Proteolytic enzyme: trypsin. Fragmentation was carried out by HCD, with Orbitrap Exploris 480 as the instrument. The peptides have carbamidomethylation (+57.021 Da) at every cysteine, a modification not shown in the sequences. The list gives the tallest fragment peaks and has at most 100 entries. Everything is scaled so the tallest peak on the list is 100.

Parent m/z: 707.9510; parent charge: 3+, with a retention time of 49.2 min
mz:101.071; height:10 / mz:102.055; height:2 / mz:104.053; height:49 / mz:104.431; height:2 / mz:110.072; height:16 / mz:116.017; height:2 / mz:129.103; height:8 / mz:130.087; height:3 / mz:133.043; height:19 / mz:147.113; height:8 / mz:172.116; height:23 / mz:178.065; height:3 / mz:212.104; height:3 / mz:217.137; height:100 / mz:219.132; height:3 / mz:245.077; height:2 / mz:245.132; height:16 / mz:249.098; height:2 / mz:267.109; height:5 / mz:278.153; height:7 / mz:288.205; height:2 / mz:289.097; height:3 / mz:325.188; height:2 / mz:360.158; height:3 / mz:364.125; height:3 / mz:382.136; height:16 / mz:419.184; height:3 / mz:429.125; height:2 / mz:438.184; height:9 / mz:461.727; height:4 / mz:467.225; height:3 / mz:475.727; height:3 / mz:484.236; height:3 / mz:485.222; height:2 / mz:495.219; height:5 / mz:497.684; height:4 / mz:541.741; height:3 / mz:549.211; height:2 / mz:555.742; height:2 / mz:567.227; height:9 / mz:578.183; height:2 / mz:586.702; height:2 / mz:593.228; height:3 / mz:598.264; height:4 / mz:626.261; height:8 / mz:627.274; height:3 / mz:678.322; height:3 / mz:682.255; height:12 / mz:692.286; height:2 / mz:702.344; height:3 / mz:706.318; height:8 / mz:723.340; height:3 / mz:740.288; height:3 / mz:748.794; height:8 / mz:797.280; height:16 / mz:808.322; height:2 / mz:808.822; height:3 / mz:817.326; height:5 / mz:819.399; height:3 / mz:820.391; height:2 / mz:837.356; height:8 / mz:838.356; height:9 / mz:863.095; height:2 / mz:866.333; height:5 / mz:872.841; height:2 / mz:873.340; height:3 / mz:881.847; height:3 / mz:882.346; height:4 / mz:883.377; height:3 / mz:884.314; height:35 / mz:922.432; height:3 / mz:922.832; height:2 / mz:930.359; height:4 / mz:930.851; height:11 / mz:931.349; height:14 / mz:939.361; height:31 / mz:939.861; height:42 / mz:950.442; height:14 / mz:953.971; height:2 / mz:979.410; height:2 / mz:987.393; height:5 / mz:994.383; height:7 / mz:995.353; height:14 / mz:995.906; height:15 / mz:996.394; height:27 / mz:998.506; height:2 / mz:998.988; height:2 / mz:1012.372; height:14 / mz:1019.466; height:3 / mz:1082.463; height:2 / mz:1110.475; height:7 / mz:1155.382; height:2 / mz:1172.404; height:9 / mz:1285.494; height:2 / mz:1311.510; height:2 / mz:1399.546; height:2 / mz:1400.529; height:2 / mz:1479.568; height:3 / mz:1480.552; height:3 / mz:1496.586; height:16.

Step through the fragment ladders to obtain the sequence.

For precursor m/z 707.9510 and charge 3+: neutral mass 2120.831 Da.

y series | from C-terminus | start H2O + H+ (19.018):
y1 147.113: +128.095 = K
y2 278.153: +131.040 = M
y3 438.184: +160.031 = C(+57.02)
y4 567.227: +129.043 = E
y5 682.255: +115.028 = D
y6 797.280: +115.025 = D
y7 884.314: +87.034 = S
y8 1012.372: +128.058 = Q
y9 1172.404: +160.032 = C(+57.02)
y10 1285.494: +113.090 = L/I
y11 1399.546: +114.052 = N
y12 1496.586: +97.040 = P
Remainder from the last y ion to MH+: 625.25 = an unassigned stretch

Take a proton (1.007) as the start and read the b series from the N-terminus:
b2 245.132: +244.125 = a gap, perhaps F + P, or L/I + M
b3 360.158: +115.026 = D
b5 626.261: +266.103 = a gap, perhaps E + H
b7 837.356: +211.095 = a gap, perhaps N + P
b8 950.442: +113.086 = L/I
b9 1110.475: +160.033 = C(+57.02)

Partial sequence: (244.125 Da)D(266.103 Da)PNLCQSDDECMK. Mass does not tell L from I, so L stands for either.

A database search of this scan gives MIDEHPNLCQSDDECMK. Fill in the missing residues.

244.125 = MI (calculated 244.125)
266.103 = EH (calculated 266.102)
Peptide mass: 2120.827 Da (calculated).

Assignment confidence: 0.99
Marked peaks:
Q immonium: 101.071
E immonium: 102.055
M immonium: 104.053
H immonium: 110.072
y(1)-H2O: 129.103
y(1)-NH3: 130.087
C(cam) immonium: 133.043
y(1): 147.113
int(PN): 212.104
a(2): 217.137
int(DE): 245.077
b(2): 245.132
int(EH-H2O): 249.098
int(EH): 267.109
y(2): 278.153
int(CQ): 289.097
int(PNL): 325.188
b(3): 360.158
int(DEH-H2O): 364.125
int(DEH): 382.136
b(7)²⁺: 419.184
y(3): 438.184
b(8)²⁺: 475.727
int(PNLC): 485.222
int(IDEH): 495.219
y(8)-H2O²⁺: 497.684
y(4)-H2O: 549.211
b(9)²⁺: 555.742
y(4): 567.227
y(9)²⁺: 586.702
a(5): 598.264
b(5): 626.261
y(5): 682.255
y(12)-NH3²⁺: 740.288
y(12)²⁺: 748.794
y(6): 797.280
y(13)-H2O²⁺: 808.322
y(13)-NH3²⁺: 808.822
y(13)²⁺: 817.326
b(7): 837.356
y(14)-H2O²⁺: 872.841
y(14)-NH3²⁺: 873.340
y(14)²⁺: 881.847
y(14)²⁺ isotope: 882.346
y(7): 884.314
y(15)-H2O²⁺: 930.359
y(15)-NH3²⁺: 930.851
y(15)-NH3²⁺ isotope: 931.349
y(15)²⁺: 939.361
y(15)²⁺ isotope: 939.861
b(8): 950.442
y(16)-NH3²⁺: 987.393
y(8)-NH3: 995.353
y(16)²⁺: 995.906
y(8): 1012.372
b(9): 1110.475
y(9)-NH3: 1155.382
y(9): 1172.404
y(10): 1285.494
y(11): 1399.546
y(12)-NH3: 1479.568
y(12): 1496.586